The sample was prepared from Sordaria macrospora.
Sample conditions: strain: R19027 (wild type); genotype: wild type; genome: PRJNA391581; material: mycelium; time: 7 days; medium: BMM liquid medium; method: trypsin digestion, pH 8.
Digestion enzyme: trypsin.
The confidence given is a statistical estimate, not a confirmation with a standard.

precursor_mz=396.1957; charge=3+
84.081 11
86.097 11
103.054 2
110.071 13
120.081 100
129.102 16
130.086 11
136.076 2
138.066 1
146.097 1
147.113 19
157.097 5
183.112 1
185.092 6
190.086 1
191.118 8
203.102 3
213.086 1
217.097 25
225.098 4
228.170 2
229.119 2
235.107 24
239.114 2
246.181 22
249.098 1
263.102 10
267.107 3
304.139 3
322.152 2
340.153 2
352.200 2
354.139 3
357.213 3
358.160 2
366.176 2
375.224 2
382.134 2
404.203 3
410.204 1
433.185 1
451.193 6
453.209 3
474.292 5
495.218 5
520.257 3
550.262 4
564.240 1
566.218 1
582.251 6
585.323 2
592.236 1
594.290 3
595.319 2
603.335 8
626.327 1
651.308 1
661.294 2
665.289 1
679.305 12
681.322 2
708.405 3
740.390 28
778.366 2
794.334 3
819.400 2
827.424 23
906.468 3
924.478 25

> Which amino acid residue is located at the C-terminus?
Lysine, symbol K.

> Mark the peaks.
mz,ion
84.081,immonium K-NH3
110.071,immonium H
120.081,immonium F
129.102,y1-H2O
130.086,y1-NH3
147.113,y1
157.097,int PS-CO
185.092,int PS
213.086,int DP
225.098,int SH
228.170,y2-H2O
229.119,int EV
235.107,a2
239.114,int HE-CO
246.181,y2
249.098,int HE-H2O
263.102,b2
267.107,int HE
304.139,int PSH-H2O
322.152,int PSH
340.153,int EVE-H2O
354.139,int SHE
357.213,y3-H2O
358.160,int EVE
366.176,int HEV
375.224,y3
451.193,int PSHE
453.209,int SHEV
474.292,y4
495.218,int HEVE
520.257,y9++
550.262,int PSHEV
585.323,y5-H2O
603.335,y5
679.305,int PSHEVE
740.390,y6
827.424,y7
906.468,y8-H2O
924.478,y8

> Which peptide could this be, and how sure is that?
FDPSHEVEVK, 99%

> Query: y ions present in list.
y1, y2, y3, y4, y5, y6, y7, y8 and y9.

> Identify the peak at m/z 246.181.
m/z 246.181 is assigned as y2, that is, the last 2 residues (VK), charge 1+.

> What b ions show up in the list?
b2.

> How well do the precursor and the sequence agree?
Error in ppm: -1.1 (calculated m/z 396.1961).